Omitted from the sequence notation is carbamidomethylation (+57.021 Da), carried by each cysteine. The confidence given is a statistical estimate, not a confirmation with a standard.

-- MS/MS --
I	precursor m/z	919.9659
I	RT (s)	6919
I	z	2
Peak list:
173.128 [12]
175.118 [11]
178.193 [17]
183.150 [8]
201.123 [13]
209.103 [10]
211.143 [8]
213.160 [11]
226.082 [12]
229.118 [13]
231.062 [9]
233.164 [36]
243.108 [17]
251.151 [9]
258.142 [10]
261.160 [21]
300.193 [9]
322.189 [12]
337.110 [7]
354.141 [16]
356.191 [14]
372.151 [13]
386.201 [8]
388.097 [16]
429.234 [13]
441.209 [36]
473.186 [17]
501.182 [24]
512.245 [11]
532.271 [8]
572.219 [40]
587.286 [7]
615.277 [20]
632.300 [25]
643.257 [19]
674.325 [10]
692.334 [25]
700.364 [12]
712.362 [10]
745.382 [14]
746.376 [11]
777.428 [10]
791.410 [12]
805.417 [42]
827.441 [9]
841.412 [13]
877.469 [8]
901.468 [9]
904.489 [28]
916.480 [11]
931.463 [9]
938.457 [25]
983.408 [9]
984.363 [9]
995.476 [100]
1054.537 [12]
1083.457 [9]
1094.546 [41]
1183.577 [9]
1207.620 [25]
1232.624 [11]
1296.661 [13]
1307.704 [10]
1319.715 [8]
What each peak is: y4 441.209, y5 +A 512.245, y7 +SI 712.362, y8 +E 841.412, y9 +P 938.457, y10 +G 995.476, y11 +V 1094.546, y12 +L 1207.620, b2 +LF 261.160, b5 +ENQ 632.300, b6 +L 745.382, b8 +VG 901.468, b5-NH3 615.277, a2 233.164, int IAH 322.189, int ENQ-H2O 354.141, int NQL 356.191, int ENQ 372.151
Best match: LFENQLVGPESIAHIGD (confidence 0.99)
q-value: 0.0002
Protein match: Adipocyte plasma membrane-associated protein (APMAP, Q9HDC9)
Protein's organism: Homo sapiens
Order taken from the database: L1-F2, E3-Q5, S11-I12, H14-D17

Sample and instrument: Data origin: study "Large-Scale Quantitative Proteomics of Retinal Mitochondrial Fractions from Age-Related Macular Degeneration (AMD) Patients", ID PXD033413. This one is from Homo sapiens. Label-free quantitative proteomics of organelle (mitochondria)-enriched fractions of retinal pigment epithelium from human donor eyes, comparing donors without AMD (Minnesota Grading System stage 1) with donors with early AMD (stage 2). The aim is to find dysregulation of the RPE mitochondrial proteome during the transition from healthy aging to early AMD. Conditions of this sample: material: retinal pigment epithelium, organelle-enriched fraction; clinical group: early AMD (Minnesota Grading System stage 2). Digestion enzyme: trypsin. Which instrument? Orbitrap Fusion Lumos.